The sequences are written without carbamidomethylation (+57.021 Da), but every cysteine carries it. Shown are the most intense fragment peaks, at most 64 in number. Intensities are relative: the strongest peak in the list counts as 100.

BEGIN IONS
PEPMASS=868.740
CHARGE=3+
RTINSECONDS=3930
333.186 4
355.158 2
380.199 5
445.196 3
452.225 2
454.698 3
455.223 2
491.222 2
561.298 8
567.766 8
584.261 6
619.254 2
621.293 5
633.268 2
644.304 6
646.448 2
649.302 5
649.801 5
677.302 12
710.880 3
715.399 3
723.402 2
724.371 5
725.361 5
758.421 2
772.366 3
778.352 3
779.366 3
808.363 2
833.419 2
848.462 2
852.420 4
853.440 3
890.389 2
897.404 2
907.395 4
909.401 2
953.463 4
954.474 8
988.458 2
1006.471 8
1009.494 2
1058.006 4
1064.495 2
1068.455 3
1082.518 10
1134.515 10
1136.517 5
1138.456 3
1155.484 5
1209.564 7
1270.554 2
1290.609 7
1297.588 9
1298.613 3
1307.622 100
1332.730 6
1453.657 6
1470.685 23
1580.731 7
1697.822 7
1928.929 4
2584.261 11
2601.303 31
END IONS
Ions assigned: 1307.622 [y11], 1470.685 [y12], 677.302 [b5], 1134.515 [b9], 1082.518 [y9], 1297.588 [b10], 561.298 [y5], 1006.471 [b8], 1290.609 [y11-NH3], 1580.731 [y13-H2O], 1697.822 [y14], 1453.657 [y12-NH3], 724.371 [y6], 953.463 [y8], 852.420 [y7], 907.395 [b7], 333.186 [y3], 778.352 [b6], 491.222 [b4], 988.458 [b8-H2O], 1064.495 [y9-H2O]
Peptide: YAQQWTEVQYPQETQYDLTGR (confidence 99%)
Elemental formula: C116H166N30O39; Theoretical neutral mass: 2603.1928 Da; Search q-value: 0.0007; Neutral mass: 2603.198 Da; Cleavage: one end was not made by the enzyme; Stretches of unproven order: Y1-Q4, P11-Q12, D17-L18, T19-R21

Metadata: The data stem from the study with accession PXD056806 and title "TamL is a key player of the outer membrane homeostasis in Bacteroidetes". Sample organism: Flavobacterium johnsoniae. Recorded for this sample: medium: CYE medium. For digestion, trypsin was used. Spectrometer: timsTOF Pro.